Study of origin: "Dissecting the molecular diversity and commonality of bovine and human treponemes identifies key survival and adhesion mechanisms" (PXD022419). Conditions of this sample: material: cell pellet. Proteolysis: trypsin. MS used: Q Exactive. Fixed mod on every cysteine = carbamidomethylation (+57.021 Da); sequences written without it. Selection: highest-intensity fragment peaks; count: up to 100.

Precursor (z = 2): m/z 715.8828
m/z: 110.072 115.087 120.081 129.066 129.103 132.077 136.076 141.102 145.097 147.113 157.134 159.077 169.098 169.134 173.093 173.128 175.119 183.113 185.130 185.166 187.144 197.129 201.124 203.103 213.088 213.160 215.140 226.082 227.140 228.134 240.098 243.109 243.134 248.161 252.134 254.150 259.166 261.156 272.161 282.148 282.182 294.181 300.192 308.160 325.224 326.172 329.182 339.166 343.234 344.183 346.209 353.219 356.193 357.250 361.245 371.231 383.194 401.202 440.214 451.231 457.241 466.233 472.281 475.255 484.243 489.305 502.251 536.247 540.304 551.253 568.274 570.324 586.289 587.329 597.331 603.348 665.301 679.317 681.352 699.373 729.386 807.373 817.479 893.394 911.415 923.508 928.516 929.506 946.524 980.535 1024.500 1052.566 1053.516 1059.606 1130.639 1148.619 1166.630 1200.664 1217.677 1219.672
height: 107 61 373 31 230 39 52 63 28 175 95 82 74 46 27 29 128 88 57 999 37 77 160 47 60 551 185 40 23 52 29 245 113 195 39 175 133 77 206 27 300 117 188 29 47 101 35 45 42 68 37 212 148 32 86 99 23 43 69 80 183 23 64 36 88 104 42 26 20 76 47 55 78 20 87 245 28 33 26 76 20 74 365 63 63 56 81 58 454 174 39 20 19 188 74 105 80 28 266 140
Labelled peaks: 110.072 [immonium H], 120.081 [immonium F], 129.103 [y1-H2O], 147.113 [y1], 215.140 [a2], 243.134 [b2], 294.181 [y2], 536.247 [b5-H2O], 665.301 [b6-H2O], 893.394 [b8-H2O], 911.415 [b8], 1024.500 [b9]
Call: ELSSHELDLLFK 90%
Intensity explained: 14%
Bond coverage: 5 of 11
Source protein: Uncharacterized protein (HMPREF9195_00387, A0AA87NRP8)
Location: 47-58
Order not shown by the fragments: E1-L2, S3-D8
Probably co-isolated: VLSAIETINQITK, charge 2, m/z 715.42; its peaks: 213.160 [b2], 248.161 [y2], 300.192 [b3], 361.245 [y3], 371.231 [b4], 489.305 [y4], 603.348 [y5], 817.479 [y7], 946.524 [y8], 1059.606 [y9], 1130.639 [y10], 1217.677 [y11]